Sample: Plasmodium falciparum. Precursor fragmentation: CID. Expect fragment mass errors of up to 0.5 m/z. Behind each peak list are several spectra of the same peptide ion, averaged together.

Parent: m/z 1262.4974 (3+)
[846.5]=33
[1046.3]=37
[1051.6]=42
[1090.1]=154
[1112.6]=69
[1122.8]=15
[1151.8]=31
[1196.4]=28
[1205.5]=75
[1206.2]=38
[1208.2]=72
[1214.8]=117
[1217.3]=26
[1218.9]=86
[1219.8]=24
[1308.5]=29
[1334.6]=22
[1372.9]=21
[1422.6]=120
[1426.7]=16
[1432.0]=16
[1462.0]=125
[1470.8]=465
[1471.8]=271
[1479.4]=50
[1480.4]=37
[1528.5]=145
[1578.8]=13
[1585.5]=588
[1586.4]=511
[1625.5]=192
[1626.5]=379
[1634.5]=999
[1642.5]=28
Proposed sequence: FEEIPDDPNNSLDNTENSEHMNTNNNS[Phospho]DQNEK
Confidence: 0.30
Close rivals: FEEIPDDPNNSLDNTENS[Phospho]EHMNTNNNSDQNEK (0.20); FEEIPDDPNNSLDNTENSEHMNT[Phospho]NNNSDQNEK (0.15); FEEIPDDPNNS[Phospho]LDNTENSEHMNTNNNSDQNEK (0.15)
The peaks do not settle the modification site.
Ion assignments, taking the likeliest candidate:
* 1625.5 = y13
* 1208.2 = y20++
* 1308.5 = y22++
* 1470.8 = y25++
* 1090.1 = y28+++
* 846.5 = b7
* 1214.8 = b21++
* 1479.4 = y26-H3PO4++
* 1462.0 = y25-H2O++ or y25-NH3++
* 1528.5 = y26++ or b27-H3PO4++
* 1634.5 = y28++ or b28++